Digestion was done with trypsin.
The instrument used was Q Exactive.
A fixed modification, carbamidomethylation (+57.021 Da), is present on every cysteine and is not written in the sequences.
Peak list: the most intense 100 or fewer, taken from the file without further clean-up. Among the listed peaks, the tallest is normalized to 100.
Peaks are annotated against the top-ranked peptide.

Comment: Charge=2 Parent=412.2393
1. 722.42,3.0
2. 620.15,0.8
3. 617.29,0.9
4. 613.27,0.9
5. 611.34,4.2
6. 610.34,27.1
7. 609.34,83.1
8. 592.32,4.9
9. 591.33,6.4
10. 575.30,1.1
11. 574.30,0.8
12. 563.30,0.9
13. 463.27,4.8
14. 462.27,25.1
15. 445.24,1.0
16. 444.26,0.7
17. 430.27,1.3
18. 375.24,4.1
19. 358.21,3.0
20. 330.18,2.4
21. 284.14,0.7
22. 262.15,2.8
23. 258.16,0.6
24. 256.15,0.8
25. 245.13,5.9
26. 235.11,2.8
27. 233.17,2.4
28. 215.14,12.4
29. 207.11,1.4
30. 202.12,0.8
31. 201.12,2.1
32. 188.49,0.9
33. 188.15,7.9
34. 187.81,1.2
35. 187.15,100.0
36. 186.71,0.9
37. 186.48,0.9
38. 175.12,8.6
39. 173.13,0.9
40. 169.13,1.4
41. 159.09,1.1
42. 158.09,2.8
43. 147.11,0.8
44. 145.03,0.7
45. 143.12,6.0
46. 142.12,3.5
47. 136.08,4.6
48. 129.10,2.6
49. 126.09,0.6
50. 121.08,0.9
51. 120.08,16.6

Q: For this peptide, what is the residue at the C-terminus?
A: Arginine (R)

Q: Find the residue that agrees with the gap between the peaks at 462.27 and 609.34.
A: Here the gap is 147.07, a match for phenylalanine (F) with its residue mass of 147.07.

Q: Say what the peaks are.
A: y1 at 175.12, y2 at 262.15, y3 at 375.24, y4 at 462.27, y5 at 609.34, y6 at 722.42, b2 at 215.14, y1-NH3 at 158.09, y2-NH3 at 245.13, y3-NH3 at 358.21, y4-H2O at 444.26, y4-NH3 at 445.24, y5-H2O at 591.33, a2 at 187.15, internal-SL-CO at 173.13, internal-SL at 201.12, internal-FS-CO at 207.11, internal-FS at 235.11, imm(F) at 120.08, imm(F) isotope at 121.08, a2 isotope at 188.15, y4 isotope at 463.27, y5 isotope at 610.34, y5 2nd isotope at 611.34

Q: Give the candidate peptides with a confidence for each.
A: TLFSLSR, 0.99

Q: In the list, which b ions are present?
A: b2.

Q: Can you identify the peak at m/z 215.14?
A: At m/z 215.14: b2, corresponding to the first 2 residues (TL), charge 1+.